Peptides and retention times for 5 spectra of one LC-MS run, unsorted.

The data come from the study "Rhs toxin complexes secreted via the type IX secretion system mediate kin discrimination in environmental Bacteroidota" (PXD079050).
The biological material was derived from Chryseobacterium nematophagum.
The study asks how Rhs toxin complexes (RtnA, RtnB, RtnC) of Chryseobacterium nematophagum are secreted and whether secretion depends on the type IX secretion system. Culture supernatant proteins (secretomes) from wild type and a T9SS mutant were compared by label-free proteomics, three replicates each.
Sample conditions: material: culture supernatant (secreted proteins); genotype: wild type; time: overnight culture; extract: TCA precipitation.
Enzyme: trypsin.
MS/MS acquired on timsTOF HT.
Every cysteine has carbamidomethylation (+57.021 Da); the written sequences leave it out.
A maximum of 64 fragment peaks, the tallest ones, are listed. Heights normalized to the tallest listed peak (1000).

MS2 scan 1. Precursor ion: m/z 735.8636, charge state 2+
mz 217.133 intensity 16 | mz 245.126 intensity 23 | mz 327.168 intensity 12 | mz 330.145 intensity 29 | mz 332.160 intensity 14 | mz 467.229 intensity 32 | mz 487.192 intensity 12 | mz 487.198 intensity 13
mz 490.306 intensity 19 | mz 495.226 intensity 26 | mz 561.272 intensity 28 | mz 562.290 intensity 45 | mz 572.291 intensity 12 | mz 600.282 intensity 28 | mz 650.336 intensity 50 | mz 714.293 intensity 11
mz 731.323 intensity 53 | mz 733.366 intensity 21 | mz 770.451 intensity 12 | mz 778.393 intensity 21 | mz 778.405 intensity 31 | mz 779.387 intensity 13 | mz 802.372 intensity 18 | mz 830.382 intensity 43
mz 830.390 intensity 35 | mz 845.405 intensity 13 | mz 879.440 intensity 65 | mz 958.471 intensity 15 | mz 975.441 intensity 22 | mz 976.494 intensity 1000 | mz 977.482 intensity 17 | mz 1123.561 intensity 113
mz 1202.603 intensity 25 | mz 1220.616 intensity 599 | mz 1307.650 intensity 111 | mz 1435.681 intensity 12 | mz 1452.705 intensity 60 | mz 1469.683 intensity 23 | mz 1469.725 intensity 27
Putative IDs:
1. YSPFPTQCLMVK - 99%
Assigned peaks:
- y4, 490.306
- y5, 650.336
- y6, 778.393
- y7, 879.440
- y8, 976.494
- y9, 1123.561
- y9^2, 562.290
- y10, 1220.616
- y11, 1307.650
- b4, 495.226
- y10-H2O, 1202.603
- b3-H2O, 330.145
- a4, 467.229
- int. PF-CO, 217.133
- int. PF, 245.126
- int. PTQ, 327.168
- int. SPF, 332.160
- int. PTQC, 487.198
- int. PTQCL, 600.282
- int. PFPTQC, 731.323
Eluted at 44.9 min

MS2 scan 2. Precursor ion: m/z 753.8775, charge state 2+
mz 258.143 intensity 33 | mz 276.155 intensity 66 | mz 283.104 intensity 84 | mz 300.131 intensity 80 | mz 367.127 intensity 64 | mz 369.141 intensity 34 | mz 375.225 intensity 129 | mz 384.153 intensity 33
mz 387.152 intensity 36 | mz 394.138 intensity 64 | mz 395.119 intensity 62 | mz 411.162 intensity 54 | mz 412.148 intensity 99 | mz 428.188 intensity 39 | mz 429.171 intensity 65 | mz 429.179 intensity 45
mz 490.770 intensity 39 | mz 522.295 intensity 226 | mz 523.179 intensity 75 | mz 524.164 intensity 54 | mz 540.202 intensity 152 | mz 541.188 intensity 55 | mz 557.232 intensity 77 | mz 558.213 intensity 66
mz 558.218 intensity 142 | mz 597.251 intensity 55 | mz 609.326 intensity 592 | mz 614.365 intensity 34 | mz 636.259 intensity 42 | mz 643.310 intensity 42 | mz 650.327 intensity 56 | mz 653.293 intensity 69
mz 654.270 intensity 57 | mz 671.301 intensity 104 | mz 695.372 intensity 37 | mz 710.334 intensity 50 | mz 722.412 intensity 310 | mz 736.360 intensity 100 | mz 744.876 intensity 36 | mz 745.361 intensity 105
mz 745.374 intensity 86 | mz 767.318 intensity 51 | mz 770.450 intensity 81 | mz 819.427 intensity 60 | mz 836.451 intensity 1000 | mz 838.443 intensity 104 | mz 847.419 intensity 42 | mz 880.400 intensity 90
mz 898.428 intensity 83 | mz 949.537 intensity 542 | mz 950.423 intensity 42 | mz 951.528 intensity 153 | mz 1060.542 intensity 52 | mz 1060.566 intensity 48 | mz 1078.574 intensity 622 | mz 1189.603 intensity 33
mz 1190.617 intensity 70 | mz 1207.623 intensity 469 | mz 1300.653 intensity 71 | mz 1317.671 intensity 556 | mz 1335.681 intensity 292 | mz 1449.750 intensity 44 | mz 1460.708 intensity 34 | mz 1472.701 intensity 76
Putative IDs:
1. GNQQ[Deamidated]EINLSFVEK - 99%
Assigned peaks:
- y2, 276.155
- y3, 375.225
- y4, 522.295
- y5, 609.326
- y6, 722.412
- y7, 836.451
- y8, 949.537
- y9, 1078.574
- y10, 1207.623
- y11, 1335.681
- b3, 300.131
- b4, 429.171
- b5, 558.213
- b6, 671.301
- b8, 898.428
- y2-H2O, 258.143
- y7-NH3, 819.427
- y9-H2O, 1060.566
- y10-H2O, 1189.603
- y11-H2O, 1317.671
- b3-NH3, 283.104
- b4-H2O, 411.162
- b4-NH3, 412.148
- b5-H2O, 540.202
- b5-NH3, 541.188
- b6-H2O, 653.293
- b6-NH3, 654.270
- a6, 643.310
- precursor-H2O^2, 744.876
- precursor-NH3^2, 745.361
- int. QQ[Deamidated]E-H2O, 369.141
- int. QQ[Deamidated]E, 387.152
Eluted at 41.7 min

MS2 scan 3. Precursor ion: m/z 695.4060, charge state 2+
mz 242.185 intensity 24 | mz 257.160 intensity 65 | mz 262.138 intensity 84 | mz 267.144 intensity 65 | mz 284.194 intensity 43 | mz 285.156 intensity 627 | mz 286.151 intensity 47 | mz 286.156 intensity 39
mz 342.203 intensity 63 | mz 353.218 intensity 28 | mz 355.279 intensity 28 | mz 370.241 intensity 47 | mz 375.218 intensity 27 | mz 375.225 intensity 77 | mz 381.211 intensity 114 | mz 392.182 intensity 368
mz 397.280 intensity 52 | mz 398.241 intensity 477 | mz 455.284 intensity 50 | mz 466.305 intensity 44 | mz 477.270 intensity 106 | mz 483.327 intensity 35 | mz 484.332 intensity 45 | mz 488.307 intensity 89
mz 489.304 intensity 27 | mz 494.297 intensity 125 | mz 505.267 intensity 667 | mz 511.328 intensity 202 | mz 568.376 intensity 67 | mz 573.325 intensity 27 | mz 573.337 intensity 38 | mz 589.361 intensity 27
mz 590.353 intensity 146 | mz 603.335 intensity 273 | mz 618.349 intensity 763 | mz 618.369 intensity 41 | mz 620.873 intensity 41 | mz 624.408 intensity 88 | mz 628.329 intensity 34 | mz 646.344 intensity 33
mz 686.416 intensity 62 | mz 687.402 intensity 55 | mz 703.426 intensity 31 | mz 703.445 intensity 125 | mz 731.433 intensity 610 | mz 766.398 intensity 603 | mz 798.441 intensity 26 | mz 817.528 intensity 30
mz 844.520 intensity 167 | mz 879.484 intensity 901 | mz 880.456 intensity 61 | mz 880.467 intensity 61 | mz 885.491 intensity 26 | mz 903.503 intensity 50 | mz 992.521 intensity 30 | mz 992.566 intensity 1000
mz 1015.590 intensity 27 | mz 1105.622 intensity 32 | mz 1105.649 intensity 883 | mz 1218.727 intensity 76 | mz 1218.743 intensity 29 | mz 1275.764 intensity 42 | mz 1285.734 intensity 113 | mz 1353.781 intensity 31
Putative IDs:
1. NGLLIIYDLIKD - 99%
Assigned peaks:
- y2, 262.138
- y3, 375.225
- y4, 488.307
- y5, 603.335
- y6, 766.398
- y7, 879.484
- y8, 992.566
- y9, 1105.649
- y10, 1218.727
- y11, 1275.764
- b3, 285.156
- b4, 398.241
- b5, 511.328
- b6, 624.408
- b9, 1015.590
- b3-H2O, 267.144
- b4-NH3, 381.211
- b5-NH3, 494.297
- a3, 257.160
- a5, 483.327
- int. IK, 242.185
- int. DLI, 342.203
- int. IYD, 392.182
- int. GLLI, 397.280
- int. IIYD, 505.267
Eluted at 66.8 min

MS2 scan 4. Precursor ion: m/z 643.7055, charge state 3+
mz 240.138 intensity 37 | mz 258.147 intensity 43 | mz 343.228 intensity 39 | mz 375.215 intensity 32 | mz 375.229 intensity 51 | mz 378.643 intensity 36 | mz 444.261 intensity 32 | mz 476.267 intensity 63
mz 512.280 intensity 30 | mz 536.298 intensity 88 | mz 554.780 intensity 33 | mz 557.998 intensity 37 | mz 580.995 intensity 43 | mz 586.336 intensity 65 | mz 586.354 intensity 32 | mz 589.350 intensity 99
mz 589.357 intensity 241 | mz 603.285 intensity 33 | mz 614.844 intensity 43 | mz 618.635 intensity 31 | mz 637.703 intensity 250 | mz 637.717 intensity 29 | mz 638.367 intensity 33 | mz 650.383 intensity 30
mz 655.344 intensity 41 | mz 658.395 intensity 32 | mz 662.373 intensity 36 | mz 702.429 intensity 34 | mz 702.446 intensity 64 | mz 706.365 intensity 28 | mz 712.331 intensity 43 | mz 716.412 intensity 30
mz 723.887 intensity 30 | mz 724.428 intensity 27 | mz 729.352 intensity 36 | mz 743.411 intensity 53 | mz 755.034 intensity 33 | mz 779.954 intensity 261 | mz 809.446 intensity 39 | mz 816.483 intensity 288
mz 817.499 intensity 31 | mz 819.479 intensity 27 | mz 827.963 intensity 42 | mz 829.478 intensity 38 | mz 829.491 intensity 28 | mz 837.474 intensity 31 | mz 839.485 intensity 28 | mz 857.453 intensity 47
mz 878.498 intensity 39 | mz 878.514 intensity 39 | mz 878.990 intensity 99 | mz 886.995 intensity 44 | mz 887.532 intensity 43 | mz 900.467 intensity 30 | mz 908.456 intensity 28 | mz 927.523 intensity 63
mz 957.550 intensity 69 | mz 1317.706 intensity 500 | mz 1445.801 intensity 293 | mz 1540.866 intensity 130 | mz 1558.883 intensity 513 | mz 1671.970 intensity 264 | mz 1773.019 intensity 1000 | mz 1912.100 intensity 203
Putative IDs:
1. GVTILKPEFQNILTEVK - 99%
Assigned peaks:
- y3, 375.229
- y4, 476.267
- y5, 589.357
- y6, 702.446
- y7, 816.483
- y11, 1317.706
- y12, 1445.801
- y13, 1558.883
- y13^2, 779.954
- y14, 1671.970
- y14^3, 557.998
- y15, 1773.019
- b3, 258.147
- y8-NH3, 927.523
- y13-H2O, 1540.866
- y15-NH3^2, 878.498
- b3-H2O, 240.138
- b12-NH3^2, 662.373
- precursor-H2O^3, 637.703
Eluted at 50.3 min

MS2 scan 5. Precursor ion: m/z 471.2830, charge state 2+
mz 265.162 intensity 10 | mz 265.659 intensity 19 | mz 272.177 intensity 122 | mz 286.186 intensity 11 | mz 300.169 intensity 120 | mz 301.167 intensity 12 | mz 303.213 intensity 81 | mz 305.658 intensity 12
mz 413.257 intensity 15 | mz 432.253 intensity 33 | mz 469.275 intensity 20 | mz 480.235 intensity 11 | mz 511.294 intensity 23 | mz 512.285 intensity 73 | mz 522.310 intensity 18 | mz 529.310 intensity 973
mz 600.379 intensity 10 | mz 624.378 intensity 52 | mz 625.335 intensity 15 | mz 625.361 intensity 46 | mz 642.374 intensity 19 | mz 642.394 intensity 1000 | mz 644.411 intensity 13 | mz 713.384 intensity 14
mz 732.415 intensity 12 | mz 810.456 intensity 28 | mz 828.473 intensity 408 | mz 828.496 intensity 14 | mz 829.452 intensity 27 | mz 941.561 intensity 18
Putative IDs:
1. IWLPEKR - 99%
Assigned peaks:
- y2, 303.213
- y3, 432.253
- y4, 529.310
- y4^2, 265.162
- y5, 642.394
- y6, 828.473
- b2, 300.169
- b3, 413.257
- y2-NH3, 286.186
- y4-H2O, 511.294
- y4-NH3, 512.285
- y5-H2O, 624.378
- y5-NH3, 625.361
- y6-H2O, 810.456
- a2, 272.177
- precursor, 941.561
Eluted at 29.7 min